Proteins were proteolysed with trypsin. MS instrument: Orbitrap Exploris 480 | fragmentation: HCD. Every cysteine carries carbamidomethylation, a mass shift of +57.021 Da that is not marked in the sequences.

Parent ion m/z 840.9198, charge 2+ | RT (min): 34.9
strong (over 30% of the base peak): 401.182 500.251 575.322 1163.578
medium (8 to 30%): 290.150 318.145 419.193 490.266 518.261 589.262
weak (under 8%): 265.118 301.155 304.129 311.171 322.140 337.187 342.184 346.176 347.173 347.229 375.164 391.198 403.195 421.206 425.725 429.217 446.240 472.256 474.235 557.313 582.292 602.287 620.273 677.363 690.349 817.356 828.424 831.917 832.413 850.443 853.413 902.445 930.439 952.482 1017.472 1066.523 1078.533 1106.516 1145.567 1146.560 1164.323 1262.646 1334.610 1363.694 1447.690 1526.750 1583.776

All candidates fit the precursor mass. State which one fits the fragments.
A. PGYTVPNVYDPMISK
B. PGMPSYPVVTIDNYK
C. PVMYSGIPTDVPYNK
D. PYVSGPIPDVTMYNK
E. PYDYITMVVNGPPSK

Answer: A
Matched b and y ions by option: 19 for A, 2 for B, 1 for C, 1 for D and 2 for E.

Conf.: high
Peak identities:
- 347.229: y3 +ISK
- 575.322: y5 +PM
- 690.349: y6 +D
- 853.413: y7 +Y
- 952.482: y8 +V
- 1066.523: y9 +N
- 1163.578: y10 +P
- 582.292: y10^2
- 1262.646: y11 +V
- 1363.694: y12 +T
- 1526.750: y13 +Y
- 1583.776: y14 +G
- 318.145: b3 +PGY
- 419.193: b4 +T
- 518.261: b5 +V
- 828.424: b8 +PNV
- 1106.516: b10 +YD
- 1334.610: b12 +PM
- 1447.690: b13 +I
- 557.313: y5-H2O
- 1145.567: y10-H2O
- 1146.560: y10-NH3
- 401.182: b4-H2O
- 500.251: b5-H2O
- 290.150: a3
- 391.198: a4
- 490.266: a5
- 831.917: parent-H2O^2
- 832.413: parent-NH3^2
- 265.118: internal YT
- 304.129: internal GYT-H2O
- 311.171: internal VPN
- 322.140: internal GYT
- 342.184: internal PMI
- 421.206: internal GYTV
- 429.217: internal PMIS
- 474.235: internal PNVY
- 589.262: internal PNVYD